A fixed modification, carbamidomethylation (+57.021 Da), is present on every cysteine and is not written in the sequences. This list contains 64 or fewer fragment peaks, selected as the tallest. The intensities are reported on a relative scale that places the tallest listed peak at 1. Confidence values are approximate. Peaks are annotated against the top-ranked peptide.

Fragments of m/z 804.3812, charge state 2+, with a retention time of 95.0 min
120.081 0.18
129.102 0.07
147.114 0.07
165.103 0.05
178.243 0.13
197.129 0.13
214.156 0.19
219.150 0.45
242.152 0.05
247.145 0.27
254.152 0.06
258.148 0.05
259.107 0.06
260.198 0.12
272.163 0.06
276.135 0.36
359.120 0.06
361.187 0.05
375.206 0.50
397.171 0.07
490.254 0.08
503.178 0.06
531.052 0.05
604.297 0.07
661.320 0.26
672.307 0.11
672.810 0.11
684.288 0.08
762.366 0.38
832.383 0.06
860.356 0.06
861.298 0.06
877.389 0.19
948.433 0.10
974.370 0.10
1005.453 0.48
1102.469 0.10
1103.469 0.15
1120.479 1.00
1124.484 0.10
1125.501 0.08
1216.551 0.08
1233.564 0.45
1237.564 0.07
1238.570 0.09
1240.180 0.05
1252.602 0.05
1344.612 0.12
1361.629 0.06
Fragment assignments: 147.114 = y1 +K | 260.198 = y2 +L | 490.254 = y4 +DD | 604.297 = y5 +N | 661.320 = y6 +G | 762.366 = y7 +T | 877.389 = y8 +D | 948.433 = y9 +A | 1005.453 = y10 +G | 1120.479 = y11 +N(+0.98) | 1233.564 = y12 +I | 1361.629 = y13 +Q | 247.145 = b2 +VF | 375.206 = b3 +Q | 129.102 = y1-H2O | 1102.469 = y11-H2O | 672.307 = y13-H2O^2+ | 219.150 = a2 | 214.156 = internal QI-CO | 242.152 = internal QI | 276.135 = internal FQ | 359.120 = internal N(+0.98)GAD | 120.081 = imm F | 672.810 = y13-H2O^2+ isotope
Possible peptides:
1) VFQIN(+0.98)GADTGNDDLK (firm)
Molecular formula: C68H106N18O27
Theoretical neutral mass: 1606.7475 Da
Intensity explained: 75%
Cleavages seen: 12 of 14
Protein match: Argonaute protein wago-1 (wago-1, Q21770)
Species: Caenorhabditis elegans
Measured neutral mass: 1606.748 Da

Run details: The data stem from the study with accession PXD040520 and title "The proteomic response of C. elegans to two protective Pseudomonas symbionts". The sample was taken from Caenorhabditis elegans. Recorded for this sample: material: whole body; genotype: wild type; treatment: Escherichia coli OP50 (control); time: 12 h post L4 (young adult); medium: peptone-free medium plates. Cleaved with trypsin. MS instrument: Orbitrap Fusion Lumos | fragmentation: HCD.